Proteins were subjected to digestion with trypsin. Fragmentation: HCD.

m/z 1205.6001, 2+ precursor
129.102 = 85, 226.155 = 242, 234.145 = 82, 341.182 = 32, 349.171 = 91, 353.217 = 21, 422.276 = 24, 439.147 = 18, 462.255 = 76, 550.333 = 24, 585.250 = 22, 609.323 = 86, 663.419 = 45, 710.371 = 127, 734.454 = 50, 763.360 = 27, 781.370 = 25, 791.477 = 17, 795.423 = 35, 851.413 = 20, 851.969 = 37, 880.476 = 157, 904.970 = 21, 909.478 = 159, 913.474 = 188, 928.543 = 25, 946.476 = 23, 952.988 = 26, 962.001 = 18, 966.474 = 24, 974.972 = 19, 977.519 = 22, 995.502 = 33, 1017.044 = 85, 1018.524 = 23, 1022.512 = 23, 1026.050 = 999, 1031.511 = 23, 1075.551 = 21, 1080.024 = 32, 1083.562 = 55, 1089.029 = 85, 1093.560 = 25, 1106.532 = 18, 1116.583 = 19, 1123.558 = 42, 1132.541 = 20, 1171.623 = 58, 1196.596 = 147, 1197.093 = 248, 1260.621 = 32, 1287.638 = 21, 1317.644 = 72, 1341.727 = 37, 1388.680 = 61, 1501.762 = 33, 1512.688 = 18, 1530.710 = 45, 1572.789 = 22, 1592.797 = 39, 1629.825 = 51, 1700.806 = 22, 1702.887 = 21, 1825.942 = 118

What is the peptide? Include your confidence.
EDDPKPVGALAGHQDGITFIDSK
Probability correct: 0.99

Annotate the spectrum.
y1-H2O 129.102, int PK 226.155, y2 234.145, int DPK 341.182, y3 349.171, int PKPV 422.276, b4-H2O 439.147, y4 462.255, int PKPVGA 550.333, b5 585.250, y5 609.323, y6 710.371, b7-H2O 763.360, b7 781.370, y8 880.476, y18-NH3++ 904.970, y18++ 913.474, b19++ 974.972, y19++ 977.519, y9 995.502, y20-H2O++ 1017.044, b10 1022.512, y20++ 1026.050, b20++ 1031.511, b11-H2O 1075.551, b21-H2O++ 1080.024, y21++ 1083.562, b21++ 1089.029, b11 1093.560, y10-NH3 1106.532, y10 1123.558, b22++ 1132.541, p-H2O++ 1196.596, p-NH3++ 1197.093, y11 1260.621, b13 1287.638, y12 1317.644, y13 1388.680, y14 1501.762, b15 1530.710, y15 1572.789, y16 1629.825, b17 1700.806, y18 1825.942

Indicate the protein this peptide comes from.
DDB1- and CUL4-associated factor 11 (DCAF11, Q8TEB1), residues 342 to 364.

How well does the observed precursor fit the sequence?
A theoretical m/z of 1205.5979 puts the error at +1.8 ppm.